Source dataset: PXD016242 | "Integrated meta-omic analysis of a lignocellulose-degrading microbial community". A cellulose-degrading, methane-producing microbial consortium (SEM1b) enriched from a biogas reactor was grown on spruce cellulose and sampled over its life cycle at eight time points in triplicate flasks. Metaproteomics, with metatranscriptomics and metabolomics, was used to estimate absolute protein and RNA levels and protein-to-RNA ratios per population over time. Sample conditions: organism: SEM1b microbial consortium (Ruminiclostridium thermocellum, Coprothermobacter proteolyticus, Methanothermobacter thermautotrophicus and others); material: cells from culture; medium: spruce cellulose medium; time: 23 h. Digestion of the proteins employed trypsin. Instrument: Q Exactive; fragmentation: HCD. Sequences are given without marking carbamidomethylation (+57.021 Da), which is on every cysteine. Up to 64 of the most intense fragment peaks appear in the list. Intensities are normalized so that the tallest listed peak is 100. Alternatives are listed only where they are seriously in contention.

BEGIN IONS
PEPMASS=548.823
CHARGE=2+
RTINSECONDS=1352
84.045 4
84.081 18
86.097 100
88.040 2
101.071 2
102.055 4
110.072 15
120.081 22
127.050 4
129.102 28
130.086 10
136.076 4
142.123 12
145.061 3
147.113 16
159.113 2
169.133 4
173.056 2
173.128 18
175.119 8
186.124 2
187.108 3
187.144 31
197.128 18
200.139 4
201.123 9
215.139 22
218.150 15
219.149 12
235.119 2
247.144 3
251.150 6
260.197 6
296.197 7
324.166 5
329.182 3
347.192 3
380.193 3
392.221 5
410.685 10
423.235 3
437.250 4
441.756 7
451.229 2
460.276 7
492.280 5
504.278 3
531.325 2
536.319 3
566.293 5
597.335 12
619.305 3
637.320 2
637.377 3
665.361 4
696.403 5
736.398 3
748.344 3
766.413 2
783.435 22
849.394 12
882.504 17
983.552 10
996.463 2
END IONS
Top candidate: ITVSVHLEAK - 99%
Chemical formula: C49H85N13O15; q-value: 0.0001; Protein match: Adenosylhomocysteinase (ahcY, A3DEQ3); Species: Acetivibrio thermocellus; Precursor neutral mass: 1095.631 Da; Order taken from the database: none
Explained peaks: E-H2O immonium = 84.045 | K-NH3 immonium = 84.081 | L/I immonium = 86.097 | E immonium = 102.055 | H immonium = 110.072 | y1-H2O = 129.102 | y1-NH3 = 130.086 | y1 = 147.113 | internal-VS-CO = 159.113 | internal-VS = 187.108 | a2 = 187.144 | b2-H2O = 197.128 | y2-H2O = 200.139 | y2-NH3 = 201.123 | b2 = 215.139 | y2 = 218.150 | internal-HL = 251.150 | b3-H2O = 296.197 | internal-SVH = 324.166 | y3-H2O = 329.182 | y3 = 347.192 | internal-HLE = 380.193 | y7(2+) = 392.221 | internal-VSVH = 423.235 | internal-SVHL = 437.250 | y8(2+) = 441.756 | internal-HLEA = 451.229 | y4 = 460.276 | y9(2+) = 492.280 | y5 = 597.335 | y6 = 696.403 | y7-NH3 = 766.413 | y7 = 783.435 | y8 = 882.504 | y9 = 983.552